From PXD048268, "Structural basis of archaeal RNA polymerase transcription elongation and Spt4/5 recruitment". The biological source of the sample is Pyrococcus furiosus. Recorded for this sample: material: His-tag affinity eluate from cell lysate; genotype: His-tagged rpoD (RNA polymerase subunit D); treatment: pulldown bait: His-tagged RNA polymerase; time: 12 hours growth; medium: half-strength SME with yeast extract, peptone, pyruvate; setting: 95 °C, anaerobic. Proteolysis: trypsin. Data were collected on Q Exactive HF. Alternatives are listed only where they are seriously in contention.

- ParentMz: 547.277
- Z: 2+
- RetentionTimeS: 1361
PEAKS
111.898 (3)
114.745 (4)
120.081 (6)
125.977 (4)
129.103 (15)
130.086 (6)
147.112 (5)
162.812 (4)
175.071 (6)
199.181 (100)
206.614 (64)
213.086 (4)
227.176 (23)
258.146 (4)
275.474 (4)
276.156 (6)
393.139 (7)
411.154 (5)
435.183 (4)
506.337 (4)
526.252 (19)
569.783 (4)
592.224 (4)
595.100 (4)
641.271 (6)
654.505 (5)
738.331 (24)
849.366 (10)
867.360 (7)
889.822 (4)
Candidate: LIEPDSYEK (near certain)
PTMs: none
Calculated monoisotopic mass: 1092.5339 Da
Bonds covered: 6 of 8
Protein match: Proteasome subunit alpha (psmA, Q8U0L6)
Residues the ladder does not order: S6-Y7
Identified fragments: 147.112 -> y1 +K | 276.156 -> y2 +E | 526.252 -> y4 +SY | 641.271 -> y5 +D | 738.331 -> y6 +P | 227.176 -> b2 +LI | 129.103 -> y1-H2O | 130.086 -> y1-NH3 | 258.146 -> y2-H2O | 849.366 -> y7-H2O | 199.181 -> a2 | 213.086 -> internal-PD | 592.224 -> internal-PDSYE